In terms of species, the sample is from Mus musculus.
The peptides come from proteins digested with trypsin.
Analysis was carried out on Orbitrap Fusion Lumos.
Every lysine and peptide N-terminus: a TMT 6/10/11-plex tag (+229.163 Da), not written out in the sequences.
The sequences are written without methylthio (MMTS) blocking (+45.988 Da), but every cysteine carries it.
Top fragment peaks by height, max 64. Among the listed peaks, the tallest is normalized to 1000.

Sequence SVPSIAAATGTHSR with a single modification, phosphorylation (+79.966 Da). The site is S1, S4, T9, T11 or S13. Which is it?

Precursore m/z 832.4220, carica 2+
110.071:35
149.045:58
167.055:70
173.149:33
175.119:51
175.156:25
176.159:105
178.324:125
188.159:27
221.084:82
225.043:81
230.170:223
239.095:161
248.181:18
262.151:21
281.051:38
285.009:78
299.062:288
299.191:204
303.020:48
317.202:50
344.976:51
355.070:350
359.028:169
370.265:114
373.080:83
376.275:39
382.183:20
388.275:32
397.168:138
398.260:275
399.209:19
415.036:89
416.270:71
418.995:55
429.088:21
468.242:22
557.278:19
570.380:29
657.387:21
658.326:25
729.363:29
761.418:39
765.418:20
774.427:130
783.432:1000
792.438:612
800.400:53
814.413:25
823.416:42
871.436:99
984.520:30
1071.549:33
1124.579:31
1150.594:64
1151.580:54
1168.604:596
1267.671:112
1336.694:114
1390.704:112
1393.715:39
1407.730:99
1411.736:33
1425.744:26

Site: S1. Peptide: S[Phospho]VPSIAAATGTHSR. The site that agrees with b1 at 397.168, y12 at 1168.604 and y13 at 1267.671 is S1 and not S4. Agreement with b1 at 397.168, y12 at 1168.604 and y13 at 1267.671 is found for S1 but not for T9. ion(s): b1 at 397.168, y12 at 1168.604 and y13 at 1267.671 | fits: S1 | does not fit: T11.

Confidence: 99%
What each peak is:
783.43	p-H3PO4^2
1168.60	y12
398.26	b2-H3PO4
230.17	tag ion
397.17	b1
1267.67	y13
871.44	y9
1150.59	y12-H2O
1151.58	y12-NH3
800.40	y8
175.12	y1
823.42	p-H2O^2
110.07	H immonium
1071.55	y11
984.52	y10
729.36	y7
658.33	y6
468.24	a2
262.15	y2
382.18	y3-NH3
399.21	y3
557.28	y5